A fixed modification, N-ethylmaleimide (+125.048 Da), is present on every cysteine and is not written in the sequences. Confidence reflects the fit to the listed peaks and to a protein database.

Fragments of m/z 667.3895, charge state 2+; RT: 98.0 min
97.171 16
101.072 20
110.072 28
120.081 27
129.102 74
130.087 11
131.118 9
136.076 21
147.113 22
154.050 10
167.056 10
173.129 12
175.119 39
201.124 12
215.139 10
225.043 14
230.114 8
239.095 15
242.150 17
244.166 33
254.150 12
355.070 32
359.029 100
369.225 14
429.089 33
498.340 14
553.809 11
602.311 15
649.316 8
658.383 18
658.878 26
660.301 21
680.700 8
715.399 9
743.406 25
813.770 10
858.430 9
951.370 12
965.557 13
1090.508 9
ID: KVFFSSIRPPR
Match confidence: 90%
Modifications: none; Molecular formula: C63H100N18O14; Intensity explained: 18%; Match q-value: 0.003; Order taken from the database: K1-V2, F3-R8
Peak annotations: 175.119 y1; 369.225 y3; 553.809 y9(2+); 965.557 b8; 658.383 parent-H2O(2+); 658.878 parent-NH3(2+); 120.081 imm(F)

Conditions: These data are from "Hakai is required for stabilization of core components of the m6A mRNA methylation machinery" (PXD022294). Origin (species): Drosophila melanogaster. The peptides come from proteins digested with trypsin. The instrument was Q Exactive Plus, and the fragmentation method was HCD.